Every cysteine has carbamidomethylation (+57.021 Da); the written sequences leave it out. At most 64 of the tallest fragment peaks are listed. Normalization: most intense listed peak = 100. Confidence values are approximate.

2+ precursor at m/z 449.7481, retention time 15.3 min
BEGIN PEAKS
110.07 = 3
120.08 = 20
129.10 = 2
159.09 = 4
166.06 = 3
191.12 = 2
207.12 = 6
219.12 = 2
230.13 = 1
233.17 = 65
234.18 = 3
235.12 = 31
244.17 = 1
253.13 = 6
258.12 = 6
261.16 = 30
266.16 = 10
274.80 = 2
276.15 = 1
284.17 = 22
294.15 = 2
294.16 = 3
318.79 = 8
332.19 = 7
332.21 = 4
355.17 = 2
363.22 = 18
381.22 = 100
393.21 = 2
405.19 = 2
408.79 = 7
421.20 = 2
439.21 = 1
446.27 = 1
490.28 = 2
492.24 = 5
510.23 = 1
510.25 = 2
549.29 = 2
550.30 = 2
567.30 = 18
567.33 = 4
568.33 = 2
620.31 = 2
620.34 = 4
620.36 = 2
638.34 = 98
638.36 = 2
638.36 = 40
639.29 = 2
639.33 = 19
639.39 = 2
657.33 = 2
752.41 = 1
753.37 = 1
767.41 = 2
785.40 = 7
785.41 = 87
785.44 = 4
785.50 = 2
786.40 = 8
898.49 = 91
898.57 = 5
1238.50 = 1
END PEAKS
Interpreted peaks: 284.17 is y2 +HK | 381.22 is y3 +P | 567.30 is y4 +W | 638.34 is y5 +A | 785.41 is y6 +F | 393.21 is y6++ | 261.16 is b2 +IF | 332.19 is b3 +A | 129.10 is y1-H2O | 363.22 is y3-H2O | 233.17 is a2 | 898.49 is parent | 207.12 is int(PH-CO) | 230.13 is int(AW-CO) | 235.12 is int(PH) | 258.12 is int(AW) | 405.19 is int(FAW) | 421.20 is int(WPH) | 492.24 is int(AWPH) | 110.07 is imm H | 120.08 is imm F | 159.09 is imm W
Call: IFAWPHK
Chance of being right: 99%
Molecular formula: C46H63N11O8 | Theoretical neutral mass: 897.4861 Da | Mass error: -5.0 ppm | Share of listed intensity explained: 78% | Bond coverage: 5 of 6 | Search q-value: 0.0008 | Order not shown by the fragments: H6-K7

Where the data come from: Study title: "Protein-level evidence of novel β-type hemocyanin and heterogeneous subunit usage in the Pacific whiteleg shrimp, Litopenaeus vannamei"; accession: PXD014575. The sample was taken from Penaeus vannamei. Sample details: material: hemolymph. Protein digestion was performed with trypsin. Measurements were performed with TripleTOF 5600 as the instrument.